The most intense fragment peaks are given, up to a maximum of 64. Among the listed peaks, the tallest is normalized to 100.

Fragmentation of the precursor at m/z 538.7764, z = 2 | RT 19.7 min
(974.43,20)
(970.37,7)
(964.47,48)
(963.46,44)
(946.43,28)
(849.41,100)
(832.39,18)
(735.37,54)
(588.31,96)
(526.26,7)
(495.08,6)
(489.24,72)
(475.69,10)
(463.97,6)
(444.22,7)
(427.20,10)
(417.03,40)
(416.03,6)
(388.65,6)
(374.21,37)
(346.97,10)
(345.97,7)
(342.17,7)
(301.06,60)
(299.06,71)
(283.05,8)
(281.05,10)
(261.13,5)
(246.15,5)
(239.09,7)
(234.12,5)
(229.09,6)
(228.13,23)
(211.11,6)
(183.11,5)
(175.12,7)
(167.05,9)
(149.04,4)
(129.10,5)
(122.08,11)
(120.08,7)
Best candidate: INNFVDQAR [99%]
Modifications: none
Elemental formula: C46H73N15O15
Calculated monoisotopic mass: 1075.5411 Da
Precursor mass error: -2.6 ppm
Cleavages seen: 8 of 8
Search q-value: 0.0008
From protein: Uncharacterized protein (SS50377_16296, V6LI42)
Species: Spironucleus salmonicida
Stretches of unproven order: none
Peaks accounted for:
  120.08 immonium F
  175.12 y1
  211.11 b2-NH3
  228.13 b2
  229.09 NN internal
  246.15 y2
  342.17 b3
  374.21 y3
  489.24 b4
  588.31 b5
  735.37 y6
  832.39 y7-NH3
  849.41 y7
  946.43 y8-NH3
  963.46 y8
  964.47 y8 M+1

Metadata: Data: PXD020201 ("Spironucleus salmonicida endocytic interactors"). Sample organism: Spironucleus salmonicida. Native anti-HA co-immunoprecipitation from wild-type and HA-CHC transgenic S. salmonicida trophozoites without cross-linking; SDS-PAGE, Instant blue staining, in-gel trypsin digestion; label-free LC-MS/MS on Orbitrap Fusion Lumos; Scaffold spectral-count filtering. Experimental condition: extract: native anti-HA co-immunoprecipitation eluate. Digestion enzyme: trypsin. Recorded on Orbitrap Fusion Lumos.